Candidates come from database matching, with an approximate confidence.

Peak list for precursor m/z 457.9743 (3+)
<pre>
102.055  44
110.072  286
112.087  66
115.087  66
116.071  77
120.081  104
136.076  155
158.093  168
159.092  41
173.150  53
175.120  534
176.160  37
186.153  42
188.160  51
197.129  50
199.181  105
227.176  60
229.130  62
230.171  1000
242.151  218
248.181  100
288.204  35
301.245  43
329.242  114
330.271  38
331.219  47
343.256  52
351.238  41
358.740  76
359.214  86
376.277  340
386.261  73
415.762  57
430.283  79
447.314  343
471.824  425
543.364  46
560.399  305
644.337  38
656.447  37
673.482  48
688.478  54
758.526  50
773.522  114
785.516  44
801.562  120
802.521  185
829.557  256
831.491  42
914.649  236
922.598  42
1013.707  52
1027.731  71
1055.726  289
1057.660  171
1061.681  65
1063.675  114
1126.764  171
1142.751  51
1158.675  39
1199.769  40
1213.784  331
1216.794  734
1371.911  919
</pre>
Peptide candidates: {"(tmt)-EK(tmt)LLIAAR": "60%", "(tmt)-EK(tmt)LLLAAR": "40%"}
Mass alone cannot separate the I and L versions.
Peaks accounted for (best match):
imm E	102.06
imm R-NH3	112.09
y1-NH3	158.09
y1	175.12
y2-NH3	229.13
cleaved tag	230.17
a1	331.22
b2^2	358.74
b1	359.21
y4	430.28
b4^2	471.82
y5	543.36
y6	656.45
a2	688.48
a3	801.56
b3	829.56
y7	1013.71
a5	1027.73
b5	1055.73
b6	1126.76
parent	1371.91

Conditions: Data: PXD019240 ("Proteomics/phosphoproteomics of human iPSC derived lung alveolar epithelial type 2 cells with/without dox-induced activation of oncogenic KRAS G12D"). The sample comes from Homo sapiens. Sample details: strain: iPSC line with NKX2-1 GFP and SFTPC tdTomato reporters; material: iPSC-derived alveolar epithelial type 2 cells; genotype: doxycycline-inducible KRAS G12D in AAVS1; extract: whole proteome; tmt mix: doxycycline vs vehicle. The peptides result from digestion with trypsin. Which instrument? Q Exactive HF-X. Charge deconvolution was applied to those fragments whose charge was readable.